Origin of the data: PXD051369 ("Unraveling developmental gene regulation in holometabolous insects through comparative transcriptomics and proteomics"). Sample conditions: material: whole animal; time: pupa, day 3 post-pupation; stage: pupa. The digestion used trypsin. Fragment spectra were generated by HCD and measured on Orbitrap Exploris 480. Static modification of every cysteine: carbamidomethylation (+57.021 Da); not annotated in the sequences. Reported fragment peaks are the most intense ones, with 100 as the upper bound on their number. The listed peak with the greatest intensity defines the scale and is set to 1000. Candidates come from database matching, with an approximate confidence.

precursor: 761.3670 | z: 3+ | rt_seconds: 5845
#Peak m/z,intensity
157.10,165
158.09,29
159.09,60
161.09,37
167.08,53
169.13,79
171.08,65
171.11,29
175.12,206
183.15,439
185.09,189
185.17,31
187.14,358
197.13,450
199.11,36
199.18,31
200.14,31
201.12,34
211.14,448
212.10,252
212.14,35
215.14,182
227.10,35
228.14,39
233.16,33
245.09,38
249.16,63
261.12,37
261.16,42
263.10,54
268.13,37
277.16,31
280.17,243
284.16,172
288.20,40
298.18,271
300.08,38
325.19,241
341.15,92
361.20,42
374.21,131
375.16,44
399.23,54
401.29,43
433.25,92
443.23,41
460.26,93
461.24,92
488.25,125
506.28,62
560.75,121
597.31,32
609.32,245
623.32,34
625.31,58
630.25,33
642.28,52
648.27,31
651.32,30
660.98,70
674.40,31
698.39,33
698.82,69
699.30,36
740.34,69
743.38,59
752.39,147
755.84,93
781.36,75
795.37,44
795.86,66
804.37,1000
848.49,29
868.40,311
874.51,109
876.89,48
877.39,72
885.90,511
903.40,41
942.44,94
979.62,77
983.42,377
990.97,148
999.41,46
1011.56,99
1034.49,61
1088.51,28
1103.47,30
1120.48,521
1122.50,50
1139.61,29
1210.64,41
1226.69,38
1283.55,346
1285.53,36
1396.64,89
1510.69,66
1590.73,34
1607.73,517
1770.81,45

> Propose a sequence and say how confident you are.
ITSPLYPNLYHDSGDFTWR (secure)

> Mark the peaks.
157.10 internal-SP-CO | 158.09 y(1)-NH3+ | 159.09 immonium W | 167.08 internal-SP-H2O | 175.12 y(1)+ | 183.15 internal-PL-CO | 185.09 internal-SP | 187.14 a(2)+ | 197.13 b(2)-H2O+ | 200.14 internal-NL-CO | 211.14 internal-PL | 212.10 internal-PN | 215.14 b(2)+ | 228.14 internal-NL | 249.16 internal-LY-CO | 261.12 internal-YP | 263.10 internal-DF | 277.16 internal-LY | 280.17 internal-SPL-H2O | 284.16 b(3)-H2O+ | 298.18 internal-SPL | 325.19 internal-PNL | 361.20 y(2)+ | 374.21 internal-PLY | 399.23 b(4)+ | 461.24 internal-SPLY | 488.25 internal-LYPN | 560.75 y(9)++ | 609.32 y(4)+ | 625.31 internal-PNLYH | 642.28 y(10)++ | 660.98 y(16)+++ | 698.39 internal-PLYPNL | 698.82 y(11)++ | 740.34 internal-PNLYHD | 755.84 y(12)++ | 781.36 y(6)+ | 795.37 y(13)-H2O++ | 795.86 y(13)-NH3++ | 804.37 y(13)++ | 868.40 y(7)+ | 876.89 y(14)-H2O++ | 877.39 y(14)-NH3++ | 885.90 y(14)++ | 942.44 y(15)++ | 983.42 y(8)+ | 990.97 y(16)++ | 1034.49 y(17)++ | 1103.47 y(9)-NH3+ | 1120.48 y(9)+ | 1283.55 y(10)+ | 1396.64 y(11)+ | 1510.69 y(12)+ | 1607.73 y(13)+